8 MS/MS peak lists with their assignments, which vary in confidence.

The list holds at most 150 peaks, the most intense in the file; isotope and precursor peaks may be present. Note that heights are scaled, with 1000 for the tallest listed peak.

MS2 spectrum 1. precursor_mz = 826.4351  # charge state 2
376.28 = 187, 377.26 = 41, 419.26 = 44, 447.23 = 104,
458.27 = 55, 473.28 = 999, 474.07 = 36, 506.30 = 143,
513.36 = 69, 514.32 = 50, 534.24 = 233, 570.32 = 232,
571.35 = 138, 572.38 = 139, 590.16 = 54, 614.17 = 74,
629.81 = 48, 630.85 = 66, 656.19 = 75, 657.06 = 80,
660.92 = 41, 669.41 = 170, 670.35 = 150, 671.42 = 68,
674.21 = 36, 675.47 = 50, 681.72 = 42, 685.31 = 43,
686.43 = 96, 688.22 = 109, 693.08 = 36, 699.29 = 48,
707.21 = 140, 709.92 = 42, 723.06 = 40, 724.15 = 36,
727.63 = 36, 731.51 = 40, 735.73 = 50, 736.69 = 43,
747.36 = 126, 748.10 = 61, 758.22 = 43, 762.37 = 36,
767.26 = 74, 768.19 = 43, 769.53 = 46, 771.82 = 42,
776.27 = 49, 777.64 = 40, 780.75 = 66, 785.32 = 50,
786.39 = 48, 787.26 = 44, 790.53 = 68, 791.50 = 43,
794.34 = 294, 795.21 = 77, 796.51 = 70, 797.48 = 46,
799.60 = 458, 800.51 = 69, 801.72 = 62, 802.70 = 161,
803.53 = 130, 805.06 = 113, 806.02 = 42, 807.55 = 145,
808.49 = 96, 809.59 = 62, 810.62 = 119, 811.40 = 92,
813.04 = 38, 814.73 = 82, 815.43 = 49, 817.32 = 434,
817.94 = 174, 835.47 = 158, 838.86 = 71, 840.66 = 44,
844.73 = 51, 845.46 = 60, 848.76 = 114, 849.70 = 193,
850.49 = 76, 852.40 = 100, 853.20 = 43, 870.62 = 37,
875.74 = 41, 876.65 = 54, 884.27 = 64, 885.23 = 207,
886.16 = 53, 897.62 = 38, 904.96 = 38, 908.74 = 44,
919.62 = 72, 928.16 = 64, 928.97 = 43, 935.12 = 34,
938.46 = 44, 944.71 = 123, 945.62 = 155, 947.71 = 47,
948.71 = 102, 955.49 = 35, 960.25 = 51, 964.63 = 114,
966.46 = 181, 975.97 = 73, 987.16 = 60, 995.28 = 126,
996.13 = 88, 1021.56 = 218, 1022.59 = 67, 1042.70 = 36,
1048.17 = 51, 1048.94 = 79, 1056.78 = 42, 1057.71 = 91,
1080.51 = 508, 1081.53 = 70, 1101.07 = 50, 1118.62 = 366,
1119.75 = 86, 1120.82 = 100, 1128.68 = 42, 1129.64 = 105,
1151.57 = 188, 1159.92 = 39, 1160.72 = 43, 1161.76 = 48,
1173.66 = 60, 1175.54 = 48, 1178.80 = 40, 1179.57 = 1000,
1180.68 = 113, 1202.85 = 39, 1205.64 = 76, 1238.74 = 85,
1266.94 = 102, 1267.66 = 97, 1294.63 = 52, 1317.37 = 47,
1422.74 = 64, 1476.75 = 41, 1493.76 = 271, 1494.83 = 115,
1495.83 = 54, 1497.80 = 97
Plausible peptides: {"(+229.16)-GC(+57.02)SPGFMNVPK(+229.16)": 0.99}
Theoretical neutral mass: 1650.8628 Da; Observed mass: 1650.856 Da
Assignments: 376.28 y1 | 473.28 y2 | 572.38 y3 | 686.43 y4 | 964.63 y6 | 1021.56 y7 | 1118.62 y8 | 1205.64 y9 | 447.23 b2 | 534.24 b3 | 688.22 b5 | 835.47 b6 | 966.46 b7 | 1080.51 b8 | 1179.57 b9 | 669.41 y4-NH3 | 419.26 a2 | 506.30 a3 | 1151.57 a9 | 377.26 y1 13C | 1022.59 y7 13C | 1081.53 b8 13C | 1119.75 y8 13C | 1180.68 b9 13C

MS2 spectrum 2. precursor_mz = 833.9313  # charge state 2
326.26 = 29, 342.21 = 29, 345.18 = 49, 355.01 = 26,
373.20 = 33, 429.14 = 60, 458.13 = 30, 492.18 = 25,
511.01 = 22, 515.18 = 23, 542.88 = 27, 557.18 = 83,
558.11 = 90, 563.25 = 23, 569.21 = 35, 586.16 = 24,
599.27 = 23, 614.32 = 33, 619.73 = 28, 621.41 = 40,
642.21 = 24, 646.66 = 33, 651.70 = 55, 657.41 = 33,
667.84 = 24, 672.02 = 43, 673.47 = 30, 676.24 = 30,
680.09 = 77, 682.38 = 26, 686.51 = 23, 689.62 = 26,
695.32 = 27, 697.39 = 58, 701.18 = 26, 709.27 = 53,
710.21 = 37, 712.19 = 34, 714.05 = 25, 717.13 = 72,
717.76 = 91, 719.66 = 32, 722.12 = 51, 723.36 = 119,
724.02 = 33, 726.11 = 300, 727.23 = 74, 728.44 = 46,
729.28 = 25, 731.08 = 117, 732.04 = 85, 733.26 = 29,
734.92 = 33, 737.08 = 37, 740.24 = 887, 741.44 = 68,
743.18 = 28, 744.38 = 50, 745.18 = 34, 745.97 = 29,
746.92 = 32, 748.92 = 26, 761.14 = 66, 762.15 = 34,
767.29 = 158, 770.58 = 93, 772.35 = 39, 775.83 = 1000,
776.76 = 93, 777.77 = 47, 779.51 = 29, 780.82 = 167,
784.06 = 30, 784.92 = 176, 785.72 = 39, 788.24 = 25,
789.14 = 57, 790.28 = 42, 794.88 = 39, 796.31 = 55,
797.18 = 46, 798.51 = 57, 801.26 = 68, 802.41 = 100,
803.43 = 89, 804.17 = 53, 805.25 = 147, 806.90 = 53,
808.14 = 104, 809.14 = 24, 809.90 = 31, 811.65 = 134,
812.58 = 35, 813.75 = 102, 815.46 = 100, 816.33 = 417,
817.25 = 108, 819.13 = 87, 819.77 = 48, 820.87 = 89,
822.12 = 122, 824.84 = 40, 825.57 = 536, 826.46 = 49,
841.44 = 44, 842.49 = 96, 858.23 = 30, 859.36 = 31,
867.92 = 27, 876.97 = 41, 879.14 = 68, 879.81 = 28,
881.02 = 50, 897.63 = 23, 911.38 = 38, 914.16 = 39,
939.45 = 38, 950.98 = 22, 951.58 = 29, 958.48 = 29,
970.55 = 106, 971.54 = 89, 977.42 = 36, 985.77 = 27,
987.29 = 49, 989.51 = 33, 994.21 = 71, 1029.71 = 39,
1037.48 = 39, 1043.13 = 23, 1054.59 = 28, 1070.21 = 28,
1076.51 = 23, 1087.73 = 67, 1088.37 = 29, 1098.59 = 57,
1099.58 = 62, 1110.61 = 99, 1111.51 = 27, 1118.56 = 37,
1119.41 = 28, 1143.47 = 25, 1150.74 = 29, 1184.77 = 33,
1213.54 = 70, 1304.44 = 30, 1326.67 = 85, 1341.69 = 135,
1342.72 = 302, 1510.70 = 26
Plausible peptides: {"(+229.16)-DLVGNIEQNEHAV": 0.99}
Theoretical neutral mass: 1665.8525 Da; Observed mass: 1665.848 Da
Assignments: 326.26 y3 | 569.21 y5 | 697.39 y6 | 939.45 y8 | 1110.61 y10 | 345.18 b1 | 557.18 b3 | 614.32 b4 | 841.44 b6 | 970.55 b7 | 1098.59 b8 | 1341.69 b10 | 740.24 b11 2+ | 775.83 b12 2+ | 1111.51 y10 13C

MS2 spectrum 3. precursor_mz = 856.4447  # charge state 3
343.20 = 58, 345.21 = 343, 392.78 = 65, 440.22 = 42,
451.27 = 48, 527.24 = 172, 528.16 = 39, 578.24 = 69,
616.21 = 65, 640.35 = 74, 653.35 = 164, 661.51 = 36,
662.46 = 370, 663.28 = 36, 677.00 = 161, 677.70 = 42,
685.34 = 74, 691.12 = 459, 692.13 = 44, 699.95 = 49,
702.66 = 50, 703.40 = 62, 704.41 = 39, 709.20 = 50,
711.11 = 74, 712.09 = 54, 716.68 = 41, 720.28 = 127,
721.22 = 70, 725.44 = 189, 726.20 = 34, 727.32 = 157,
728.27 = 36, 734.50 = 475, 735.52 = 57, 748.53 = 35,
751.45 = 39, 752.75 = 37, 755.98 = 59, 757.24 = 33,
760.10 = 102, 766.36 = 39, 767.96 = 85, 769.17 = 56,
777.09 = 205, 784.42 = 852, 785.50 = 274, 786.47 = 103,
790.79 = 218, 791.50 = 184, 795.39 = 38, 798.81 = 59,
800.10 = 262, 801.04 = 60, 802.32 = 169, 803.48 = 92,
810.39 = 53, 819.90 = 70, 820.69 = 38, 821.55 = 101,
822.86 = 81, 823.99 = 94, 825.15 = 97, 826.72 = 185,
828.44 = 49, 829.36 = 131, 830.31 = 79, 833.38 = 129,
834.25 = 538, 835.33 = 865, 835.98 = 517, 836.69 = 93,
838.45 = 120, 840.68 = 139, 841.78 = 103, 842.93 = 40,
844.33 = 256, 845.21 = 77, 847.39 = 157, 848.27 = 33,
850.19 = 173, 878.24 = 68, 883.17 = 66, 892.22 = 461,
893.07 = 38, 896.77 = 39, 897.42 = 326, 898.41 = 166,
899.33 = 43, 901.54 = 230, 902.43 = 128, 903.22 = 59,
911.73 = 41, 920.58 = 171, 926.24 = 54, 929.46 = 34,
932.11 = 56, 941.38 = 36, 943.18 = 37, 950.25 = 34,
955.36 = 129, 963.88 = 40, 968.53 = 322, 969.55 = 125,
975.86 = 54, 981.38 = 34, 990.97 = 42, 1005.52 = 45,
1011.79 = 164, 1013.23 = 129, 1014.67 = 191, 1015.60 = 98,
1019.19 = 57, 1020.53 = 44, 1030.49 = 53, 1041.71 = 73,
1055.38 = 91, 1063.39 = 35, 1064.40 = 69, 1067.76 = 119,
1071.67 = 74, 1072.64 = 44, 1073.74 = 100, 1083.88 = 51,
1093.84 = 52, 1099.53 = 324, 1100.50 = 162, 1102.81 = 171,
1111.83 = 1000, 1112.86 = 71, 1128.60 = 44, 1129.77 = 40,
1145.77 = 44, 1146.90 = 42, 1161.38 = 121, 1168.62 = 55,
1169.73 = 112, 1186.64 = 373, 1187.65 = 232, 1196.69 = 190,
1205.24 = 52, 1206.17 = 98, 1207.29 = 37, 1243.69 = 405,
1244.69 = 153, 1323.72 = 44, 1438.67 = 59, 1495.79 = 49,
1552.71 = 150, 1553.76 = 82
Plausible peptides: {"(+229.16)-N(+0.98)GTISVVLGGDHSMAIGSISGHAR at M+1": 0.90}
Theoretical neutral mass: 2565.3172 Da; Observed mass: 2566.312 Da (M+1 peak)
Assignments: 440.22 y4 | 527.24 y5 | 640.35 y6 | 727.32 y7 | 784.42 y8 | 897.42 y9 | 968.53 y10 | 1099.53 y11 | 1186.64 y12 | 1323.72 y13 | 662.46 y13 2+ | 1438.67 y14 | 720.28 y14 2+ | 1495.79 y15 | 748.53 y15 2+ | 1552.71 y16 | 777.09 y16 2+ | 833.38 y17 2+ | 1111.83 y23 2+ | 345.21 b1 | 703.40 b5 | 802.32 b6 | 901.54 b7 | 1014.67 b8 | 1071.67 b9 | 1128.60 b10 | 1243.69 b11 | 691.12 b12 2+ | 734.50 b13 2+ | 800.10 b14 2+ | 835.33 b15 2+ | 892.22 b16 2+ | 920.58 b17 2+ | 1020.53 b19 2+ | 1161.38 b22 2+ | 1196.69 b23 2+ | 653.35 y13-H2O 2+ | 685.34 b5-H2O | 725.44 b13-H2O 2+ | 850.19 precursor-H2O 3+ | 528.16 y5 13C | 728.27 y7 13C | 785.50 y8 13C | 803.48 b6 13C | 898.41 y9 13C | 902.43 b7 13C | 969.55 y10 13C | 1015.60 b8 13C | 1072.64 b9 13C | 1100.50 y11 13C | 1129.77 b10 13C | 1187.65 y12 13C | 1244.69 b11 13C | 1553.76 y16 13C

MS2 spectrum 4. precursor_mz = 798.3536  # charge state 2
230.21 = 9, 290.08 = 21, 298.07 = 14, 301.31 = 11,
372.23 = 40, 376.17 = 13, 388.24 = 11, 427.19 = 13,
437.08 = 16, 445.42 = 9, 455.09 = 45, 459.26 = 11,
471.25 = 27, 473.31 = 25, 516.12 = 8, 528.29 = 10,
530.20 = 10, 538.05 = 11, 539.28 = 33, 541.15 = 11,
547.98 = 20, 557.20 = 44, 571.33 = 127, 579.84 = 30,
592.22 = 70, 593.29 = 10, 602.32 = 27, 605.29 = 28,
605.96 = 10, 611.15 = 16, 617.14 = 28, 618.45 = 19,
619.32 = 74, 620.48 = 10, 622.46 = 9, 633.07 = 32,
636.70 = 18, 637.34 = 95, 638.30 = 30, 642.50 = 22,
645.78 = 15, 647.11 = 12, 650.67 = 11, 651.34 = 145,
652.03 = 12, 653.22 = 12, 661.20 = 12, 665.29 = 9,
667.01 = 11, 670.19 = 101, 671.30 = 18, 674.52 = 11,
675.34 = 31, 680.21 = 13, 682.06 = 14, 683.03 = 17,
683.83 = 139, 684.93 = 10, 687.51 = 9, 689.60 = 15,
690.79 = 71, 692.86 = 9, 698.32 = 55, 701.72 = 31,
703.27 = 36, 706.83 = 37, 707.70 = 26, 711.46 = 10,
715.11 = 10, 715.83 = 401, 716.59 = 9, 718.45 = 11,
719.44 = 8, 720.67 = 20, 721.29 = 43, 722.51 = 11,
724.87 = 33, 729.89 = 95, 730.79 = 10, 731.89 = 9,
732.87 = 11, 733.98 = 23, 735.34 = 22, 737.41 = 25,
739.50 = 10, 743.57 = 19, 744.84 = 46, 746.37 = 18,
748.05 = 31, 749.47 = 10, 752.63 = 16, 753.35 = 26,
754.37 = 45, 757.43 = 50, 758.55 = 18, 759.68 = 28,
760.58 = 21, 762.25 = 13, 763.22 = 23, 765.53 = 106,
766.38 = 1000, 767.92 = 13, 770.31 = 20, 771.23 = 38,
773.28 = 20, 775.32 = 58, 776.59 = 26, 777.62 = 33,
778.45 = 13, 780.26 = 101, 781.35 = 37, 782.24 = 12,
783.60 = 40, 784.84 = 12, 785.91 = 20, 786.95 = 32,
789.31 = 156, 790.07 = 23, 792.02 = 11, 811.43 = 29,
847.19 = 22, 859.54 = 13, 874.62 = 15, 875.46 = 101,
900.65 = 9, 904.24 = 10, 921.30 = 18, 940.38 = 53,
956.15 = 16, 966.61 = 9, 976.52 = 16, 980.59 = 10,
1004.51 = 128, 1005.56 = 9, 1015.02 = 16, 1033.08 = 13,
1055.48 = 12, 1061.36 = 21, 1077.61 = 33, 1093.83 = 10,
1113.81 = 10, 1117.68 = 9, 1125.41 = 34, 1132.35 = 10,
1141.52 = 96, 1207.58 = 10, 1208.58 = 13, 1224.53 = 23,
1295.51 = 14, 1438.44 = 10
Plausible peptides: {"(+229.16)-AAVGM(+15.99)AEEHC(+57.02)EF": 0.99}
Theoretical neutral mass: 1594.6959 Da; Observed mass: 1594.693 Da
Assignments: 455.09 y3 | 592.22 y4 | 721.29 y5 | 1125.41 y9 | 1224.53 y10 | 372.23 b2 | 471.25 b3 | 675.34 b5 | 875.46 b7 | 1004.51 b8 | 1141.52 b9 | 571.33 b9 2+ | 651.34 b10 2+ | 715.83 b11 2+ | 703.27 y5-H2O | 789.31 precursor-H2O 2+ | 593.29 y4 13C | 1005.56 b8 13C

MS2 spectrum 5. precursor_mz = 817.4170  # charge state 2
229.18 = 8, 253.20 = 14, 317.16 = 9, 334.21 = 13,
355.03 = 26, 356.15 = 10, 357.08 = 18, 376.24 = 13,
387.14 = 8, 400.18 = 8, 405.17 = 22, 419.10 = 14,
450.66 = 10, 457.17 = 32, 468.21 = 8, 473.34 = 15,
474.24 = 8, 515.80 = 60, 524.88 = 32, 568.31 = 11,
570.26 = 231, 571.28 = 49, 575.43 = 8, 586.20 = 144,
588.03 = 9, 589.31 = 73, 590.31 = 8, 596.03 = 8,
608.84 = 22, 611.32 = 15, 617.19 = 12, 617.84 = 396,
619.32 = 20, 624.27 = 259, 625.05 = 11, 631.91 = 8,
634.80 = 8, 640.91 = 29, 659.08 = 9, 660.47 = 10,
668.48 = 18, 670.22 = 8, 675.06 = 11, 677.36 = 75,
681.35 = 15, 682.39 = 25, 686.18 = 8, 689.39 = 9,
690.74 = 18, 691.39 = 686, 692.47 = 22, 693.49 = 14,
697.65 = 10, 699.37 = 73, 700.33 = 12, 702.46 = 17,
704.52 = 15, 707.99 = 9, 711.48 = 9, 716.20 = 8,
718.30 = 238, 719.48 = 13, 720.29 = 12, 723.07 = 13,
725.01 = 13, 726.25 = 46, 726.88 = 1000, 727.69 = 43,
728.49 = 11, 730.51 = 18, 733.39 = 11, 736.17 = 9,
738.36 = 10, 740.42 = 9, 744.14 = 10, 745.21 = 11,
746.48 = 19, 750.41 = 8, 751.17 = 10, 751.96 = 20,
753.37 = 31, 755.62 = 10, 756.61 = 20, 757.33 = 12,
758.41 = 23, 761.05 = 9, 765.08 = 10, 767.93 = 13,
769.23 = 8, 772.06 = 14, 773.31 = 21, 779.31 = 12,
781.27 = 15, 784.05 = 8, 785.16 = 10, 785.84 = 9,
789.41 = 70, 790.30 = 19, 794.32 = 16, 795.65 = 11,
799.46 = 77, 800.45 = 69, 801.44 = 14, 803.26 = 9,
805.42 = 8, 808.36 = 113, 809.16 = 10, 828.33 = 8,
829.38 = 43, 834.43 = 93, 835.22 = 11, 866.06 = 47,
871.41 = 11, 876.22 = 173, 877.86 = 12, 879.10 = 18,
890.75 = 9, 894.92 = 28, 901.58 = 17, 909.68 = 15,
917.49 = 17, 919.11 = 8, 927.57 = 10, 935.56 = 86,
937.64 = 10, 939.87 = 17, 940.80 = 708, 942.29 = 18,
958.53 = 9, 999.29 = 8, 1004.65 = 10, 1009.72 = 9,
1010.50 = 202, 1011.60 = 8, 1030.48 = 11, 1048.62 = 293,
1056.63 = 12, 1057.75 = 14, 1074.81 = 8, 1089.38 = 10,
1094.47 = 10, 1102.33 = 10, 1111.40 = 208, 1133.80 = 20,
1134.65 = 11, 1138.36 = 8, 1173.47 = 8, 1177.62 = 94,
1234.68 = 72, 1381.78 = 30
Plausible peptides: {"(+229.16)-SSGYPLTIEGFAY": 0.99}
Theoretical neutral mass: 1632.8238 Da; Observed mass: 1632.819 Da
Assignments: 457.17 y4 | 586.20 y5 | 699.37 y6 | 1010.50 y9 | 624.27 b4 | 834.43 b6 | 935.56 b7 | 1048.62 b8 | 1177.62 b9 | 1234.68 b10 | 1381.78 b11 | 808.36 precursor-H2O 2+ | 700.33 y6 13C | 1011.60 y9 13C

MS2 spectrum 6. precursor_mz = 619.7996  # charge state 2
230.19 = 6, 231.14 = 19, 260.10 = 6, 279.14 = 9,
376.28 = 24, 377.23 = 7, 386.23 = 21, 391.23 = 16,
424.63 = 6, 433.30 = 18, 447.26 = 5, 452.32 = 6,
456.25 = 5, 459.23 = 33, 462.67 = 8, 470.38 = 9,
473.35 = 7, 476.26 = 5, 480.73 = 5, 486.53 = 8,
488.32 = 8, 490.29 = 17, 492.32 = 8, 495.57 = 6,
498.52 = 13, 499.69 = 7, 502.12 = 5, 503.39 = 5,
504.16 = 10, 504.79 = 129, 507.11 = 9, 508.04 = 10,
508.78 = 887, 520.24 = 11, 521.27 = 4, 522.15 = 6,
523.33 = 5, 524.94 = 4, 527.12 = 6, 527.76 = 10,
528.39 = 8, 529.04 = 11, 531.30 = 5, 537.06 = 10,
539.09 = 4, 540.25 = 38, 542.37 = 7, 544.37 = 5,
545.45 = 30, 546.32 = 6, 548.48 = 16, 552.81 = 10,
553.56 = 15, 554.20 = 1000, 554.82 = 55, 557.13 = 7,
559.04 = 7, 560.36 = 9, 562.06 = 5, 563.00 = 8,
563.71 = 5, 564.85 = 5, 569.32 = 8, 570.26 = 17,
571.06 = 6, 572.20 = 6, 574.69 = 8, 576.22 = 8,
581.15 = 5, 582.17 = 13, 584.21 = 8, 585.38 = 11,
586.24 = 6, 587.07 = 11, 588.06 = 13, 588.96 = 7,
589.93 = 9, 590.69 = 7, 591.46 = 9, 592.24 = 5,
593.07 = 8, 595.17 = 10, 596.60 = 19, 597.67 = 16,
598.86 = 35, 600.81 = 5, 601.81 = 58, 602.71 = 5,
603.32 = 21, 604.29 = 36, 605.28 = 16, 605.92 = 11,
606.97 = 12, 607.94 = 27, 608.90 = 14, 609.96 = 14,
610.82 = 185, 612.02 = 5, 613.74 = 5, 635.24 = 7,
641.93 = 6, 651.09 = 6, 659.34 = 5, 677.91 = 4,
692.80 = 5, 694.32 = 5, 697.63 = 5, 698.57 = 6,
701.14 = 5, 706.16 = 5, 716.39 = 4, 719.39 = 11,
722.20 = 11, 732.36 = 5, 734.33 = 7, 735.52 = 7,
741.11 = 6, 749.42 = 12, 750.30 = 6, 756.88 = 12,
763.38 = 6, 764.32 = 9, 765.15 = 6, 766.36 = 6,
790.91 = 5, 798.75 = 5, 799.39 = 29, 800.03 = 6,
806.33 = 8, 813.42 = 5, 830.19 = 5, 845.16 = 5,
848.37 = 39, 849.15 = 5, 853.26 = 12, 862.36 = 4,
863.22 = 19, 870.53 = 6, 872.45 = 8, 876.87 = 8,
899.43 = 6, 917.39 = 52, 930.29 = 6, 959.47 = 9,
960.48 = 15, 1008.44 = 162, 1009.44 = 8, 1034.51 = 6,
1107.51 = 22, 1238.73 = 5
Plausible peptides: {"(+229.16)-GVSMDEC(+57.02)VL": 0.90}
Theoretical neutral mass: 1237.5886 Da; Observed mass: 1237.585 Da
Assignments: 386.23 b2 | 604.29 b4 | 848.37 b6 | 1008.44 b7 | 1107.51 b8 | 610.82 precursor-H2O 2+ | 605.28 b4 13C | 1009.44 b7 13C

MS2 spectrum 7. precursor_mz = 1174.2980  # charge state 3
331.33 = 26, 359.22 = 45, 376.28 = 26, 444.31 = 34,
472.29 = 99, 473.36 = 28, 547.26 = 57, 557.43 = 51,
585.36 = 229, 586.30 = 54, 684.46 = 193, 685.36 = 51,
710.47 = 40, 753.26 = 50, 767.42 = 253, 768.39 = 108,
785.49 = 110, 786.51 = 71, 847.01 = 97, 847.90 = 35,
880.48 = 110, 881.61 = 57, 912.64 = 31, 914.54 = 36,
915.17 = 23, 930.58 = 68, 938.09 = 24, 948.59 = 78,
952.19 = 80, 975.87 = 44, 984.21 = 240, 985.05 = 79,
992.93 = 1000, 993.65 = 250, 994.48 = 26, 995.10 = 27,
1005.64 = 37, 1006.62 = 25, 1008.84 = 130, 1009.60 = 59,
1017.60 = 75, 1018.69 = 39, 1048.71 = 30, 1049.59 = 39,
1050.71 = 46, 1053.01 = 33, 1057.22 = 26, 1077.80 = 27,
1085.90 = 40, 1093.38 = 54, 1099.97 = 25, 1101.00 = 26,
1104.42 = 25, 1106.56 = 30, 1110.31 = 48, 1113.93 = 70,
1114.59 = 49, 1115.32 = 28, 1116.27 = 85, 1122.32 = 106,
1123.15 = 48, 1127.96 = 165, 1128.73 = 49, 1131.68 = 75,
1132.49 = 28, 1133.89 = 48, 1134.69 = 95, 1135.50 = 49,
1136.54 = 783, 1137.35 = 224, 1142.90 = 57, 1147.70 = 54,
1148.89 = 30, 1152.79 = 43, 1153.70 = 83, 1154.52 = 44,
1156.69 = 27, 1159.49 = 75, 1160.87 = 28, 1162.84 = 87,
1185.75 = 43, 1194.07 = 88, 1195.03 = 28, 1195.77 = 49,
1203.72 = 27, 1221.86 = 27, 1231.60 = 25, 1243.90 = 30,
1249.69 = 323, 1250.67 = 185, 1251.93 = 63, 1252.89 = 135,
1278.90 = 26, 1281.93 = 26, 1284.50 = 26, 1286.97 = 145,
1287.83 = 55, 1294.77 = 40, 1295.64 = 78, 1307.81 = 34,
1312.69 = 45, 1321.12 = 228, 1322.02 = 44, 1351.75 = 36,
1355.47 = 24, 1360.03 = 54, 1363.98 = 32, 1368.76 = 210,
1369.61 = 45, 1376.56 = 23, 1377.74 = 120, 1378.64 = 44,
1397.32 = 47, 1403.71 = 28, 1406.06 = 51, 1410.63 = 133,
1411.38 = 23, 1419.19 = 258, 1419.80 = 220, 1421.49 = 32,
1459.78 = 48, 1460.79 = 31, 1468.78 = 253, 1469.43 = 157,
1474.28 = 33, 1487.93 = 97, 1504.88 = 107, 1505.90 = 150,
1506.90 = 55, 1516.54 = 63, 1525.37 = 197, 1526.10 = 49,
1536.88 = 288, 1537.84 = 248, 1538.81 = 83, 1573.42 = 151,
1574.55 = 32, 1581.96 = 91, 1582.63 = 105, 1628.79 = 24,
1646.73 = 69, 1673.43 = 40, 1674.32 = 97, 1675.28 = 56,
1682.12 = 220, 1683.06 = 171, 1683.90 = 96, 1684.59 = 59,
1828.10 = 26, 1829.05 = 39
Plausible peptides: {"(+229.16)-ELLVTYGEDTADRPLLPIYN(+0.98)HLGYGNK(+229.16)": 0.35}
Observed mass: 3519.872 Da
Assignments: 376.28 y1 | 547.26 y3 | 710.47 y4 | 767.42 y5 | 880.48 y6 | 1017.60 y7 | 1295.64 y9 | 1505.90 y11 | 1829.05 y14 | 915.17 y14 2+ | 992.93 y15 2+ | 1050.71 y16 2+ | 1136.54 y18 2+ | 1194.07 y19 2+ | 1419.19 y23 2+ | 1468.78 y24 2+ | 1525.37 y25 2+ | 1581.96 y26 2+ | 359.22 b1 | 472.29 b2 | 585.36 b3 | 684.46 b4 | 785.49 b5 | 948.59 b6 | 1005.64 b7 | 1134.69 b8 | 1249.69 b9 | 1536.88 b12 | 847.01 b13 2+ | 1008.84 b16 2+ | 1057.22 b17 2+ | 1252.89 b20 2+ | 1321.12 b21 2+ | 1377.74 b22 2+ | 1487.93 b24 2+ | 1114.59 y8-H2O | 930.58 b6-H2O | 1403.71 b11-H2O | 331.33 a1 | 444.31 a2 | 557.43 a3 | 1368.76 y22 2+ or b22-H2O 2+ | 586.30 b3 13C | 685.36 b4 13C | 768.39 y5 13C | 786.51 b5 13C | 881.61 y6 13C | 1006.62 b7 13C | 1018.69 y7 13C | 1135.50 b8 13C | 1250.67 b9 13C | 1506.90 y11 13C | 1537.84 b12 13C

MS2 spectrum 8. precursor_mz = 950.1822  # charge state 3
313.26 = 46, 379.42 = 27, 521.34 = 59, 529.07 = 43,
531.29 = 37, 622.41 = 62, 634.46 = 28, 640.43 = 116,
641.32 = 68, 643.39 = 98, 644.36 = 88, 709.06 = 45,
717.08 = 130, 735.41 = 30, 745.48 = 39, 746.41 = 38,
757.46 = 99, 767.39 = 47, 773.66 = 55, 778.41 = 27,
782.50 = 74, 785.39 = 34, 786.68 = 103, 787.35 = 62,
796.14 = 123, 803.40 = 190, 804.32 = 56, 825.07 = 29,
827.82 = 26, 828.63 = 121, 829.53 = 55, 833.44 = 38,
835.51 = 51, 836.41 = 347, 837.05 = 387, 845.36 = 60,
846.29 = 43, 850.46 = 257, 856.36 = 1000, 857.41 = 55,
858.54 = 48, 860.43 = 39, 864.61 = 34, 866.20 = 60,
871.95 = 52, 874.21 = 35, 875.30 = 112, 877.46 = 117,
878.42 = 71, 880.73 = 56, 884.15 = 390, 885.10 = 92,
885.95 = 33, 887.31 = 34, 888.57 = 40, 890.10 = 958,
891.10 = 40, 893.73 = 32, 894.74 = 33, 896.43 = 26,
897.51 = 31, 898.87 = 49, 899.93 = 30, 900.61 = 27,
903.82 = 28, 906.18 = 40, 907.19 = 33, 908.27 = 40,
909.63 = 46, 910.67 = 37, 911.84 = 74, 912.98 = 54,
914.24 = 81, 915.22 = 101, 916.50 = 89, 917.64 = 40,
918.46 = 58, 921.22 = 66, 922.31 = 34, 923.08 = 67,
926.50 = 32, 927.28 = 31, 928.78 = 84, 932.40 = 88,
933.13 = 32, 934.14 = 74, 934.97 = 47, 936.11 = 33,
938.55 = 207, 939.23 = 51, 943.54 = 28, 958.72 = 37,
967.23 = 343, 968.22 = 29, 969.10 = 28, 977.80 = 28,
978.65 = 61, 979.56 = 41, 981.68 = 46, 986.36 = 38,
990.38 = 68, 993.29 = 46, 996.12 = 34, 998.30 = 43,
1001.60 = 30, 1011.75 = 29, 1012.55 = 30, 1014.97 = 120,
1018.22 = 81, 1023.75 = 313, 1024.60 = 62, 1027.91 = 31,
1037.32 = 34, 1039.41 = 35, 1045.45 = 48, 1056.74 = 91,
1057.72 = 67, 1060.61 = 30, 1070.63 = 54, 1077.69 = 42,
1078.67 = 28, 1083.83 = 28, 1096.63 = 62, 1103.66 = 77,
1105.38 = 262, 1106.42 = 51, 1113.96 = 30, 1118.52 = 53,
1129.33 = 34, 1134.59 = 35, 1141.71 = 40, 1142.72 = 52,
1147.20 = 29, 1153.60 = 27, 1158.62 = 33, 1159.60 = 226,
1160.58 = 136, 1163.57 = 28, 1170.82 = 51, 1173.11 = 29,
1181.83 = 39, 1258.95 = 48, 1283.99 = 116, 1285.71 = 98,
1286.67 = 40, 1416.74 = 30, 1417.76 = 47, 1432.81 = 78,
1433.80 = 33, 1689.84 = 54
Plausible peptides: {"(+229.16)-TTVLLADINDFGTVNEIYK(+229.16)TY": 0.90}
Theoretical neutral mass: 2847.5312 Da; Observed mass: 2847.525 Da
Assignments: 640.43 y3 | 803.40 y4 | 916.50 y5 | 1159.60 y7 | 1416.74 y10 | 531.29 b3 | 757.46 b5 | 828.63 b6 | 943.54 b7 | 1056.74 b8 | 1285.71 b10 | 643.39 b10 2+ | 1432.81 b11 | 717.08 b11 2+ | 796.14 b13 2+ | 1689.84 b14 | 967.23 b16 2+ | 1023.75 b17 2+ | 1105.38 b18 2+ | 1283.99 b19 2+ | 622.41 y3-H2O | 785.39 y4-H2O | 836.41 b14-H2O 2+ | 804.32 y4 13C | 829.53 b6 13C | 917.64 y5 13C | 1057.72 b8 13C | 1160.58 y7 13C | 1286.67 b10 13C | 1433.80 b11 13C

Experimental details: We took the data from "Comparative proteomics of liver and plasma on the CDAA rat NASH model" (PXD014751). The sample was prepared from Rattus norvegicus. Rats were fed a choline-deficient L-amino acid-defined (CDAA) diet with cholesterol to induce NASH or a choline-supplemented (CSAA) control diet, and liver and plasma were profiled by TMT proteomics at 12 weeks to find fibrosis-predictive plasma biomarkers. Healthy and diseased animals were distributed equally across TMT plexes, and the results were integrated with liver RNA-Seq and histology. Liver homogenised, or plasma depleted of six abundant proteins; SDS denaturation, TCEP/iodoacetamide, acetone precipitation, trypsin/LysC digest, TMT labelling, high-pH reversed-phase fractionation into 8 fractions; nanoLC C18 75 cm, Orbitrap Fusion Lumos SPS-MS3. The sample: strain: Han Wistar (RjHan:WI); time: 12 weeks on diet; diet: CDAA and CSAA animals mixed in one TMT plex. Digest: trypsin. Mass spectrometer: Orbitrap Fusion Lumos. Fragmentation method: CID. Fragment masses are of low resolution, good to about 0.5 m/z.